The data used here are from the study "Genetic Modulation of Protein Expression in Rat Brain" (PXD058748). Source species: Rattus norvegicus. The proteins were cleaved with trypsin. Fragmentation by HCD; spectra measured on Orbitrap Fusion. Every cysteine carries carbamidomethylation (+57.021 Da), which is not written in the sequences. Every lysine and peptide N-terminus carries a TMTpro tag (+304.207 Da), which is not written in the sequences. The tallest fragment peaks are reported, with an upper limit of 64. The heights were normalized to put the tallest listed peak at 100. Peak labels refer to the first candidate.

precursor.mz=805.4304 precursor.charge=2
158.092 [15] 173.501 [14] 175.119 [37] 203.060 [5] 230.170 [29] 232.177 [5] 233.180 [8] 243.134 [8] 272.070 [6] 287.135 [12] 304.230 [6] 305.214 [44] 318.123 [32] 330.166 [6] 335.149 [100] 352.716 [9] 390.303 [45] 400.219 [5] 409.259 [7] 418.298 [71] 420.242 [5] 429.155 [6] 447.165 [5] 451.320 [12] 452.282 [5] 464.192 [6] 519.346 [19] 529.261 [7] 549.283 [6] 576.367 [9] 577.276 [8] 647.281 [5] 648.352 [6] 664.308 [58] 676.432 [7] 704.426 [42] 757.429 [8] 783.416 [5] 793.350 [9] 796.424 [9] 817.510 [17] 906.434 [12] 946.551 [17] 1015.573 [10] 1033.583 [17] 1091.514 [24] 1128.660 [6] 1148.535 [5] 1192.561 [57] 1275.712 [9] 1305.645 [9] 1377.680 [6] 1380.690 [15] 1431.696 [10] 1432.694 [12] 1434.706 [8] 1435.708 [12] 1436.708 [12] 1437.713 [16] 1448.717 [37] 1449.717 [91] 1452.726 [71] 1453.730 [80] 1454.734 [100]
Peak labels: y1+ +R = 175.119, y2+ +C = 335.149, y3+ +E = 464.192, y4+ +L = 577.276, y5+ +S = 664.308, y6+ +E = 793.350, y7+ +L = 906.434, y9+ +GQ = 1091.514, y10+ +T = 1192.561, b1+ +I = 418.298, b2+ +T = 519.346, b3+ +G = 576.367, b4+ +Q = 704.426, b5+ +L = 817.510, b6+ +E = 946.551, b7+ +S = 1033.583, b9+ +LE = 1275.712, y1-NH3+ = 158.092, y2-NH3+ = 318.123, y3-NH3+ = 447.165, y5-NH3+ = 647.281, b7-H2O+ = 1015.573, b8-H2O+ = 1128.660, a1+ = 390.303, a4+ = 676.432, precursor-H2O++ = 796.424, int. LE = 243.134, int. TGQ = 287.135, int. LES = 330.166, int. TGQL = 400.219, intact tag = 305.214
Peptide call: ITGQLESLECR
Confidence: 99%
Chemical formula: C61[13C]7H117N17[15N]2O23S
Calculated mass: 1608.8466 Da
Backbone bonds with an ion: 10 of 10
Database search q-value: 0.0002
Residues the ladder does not order: none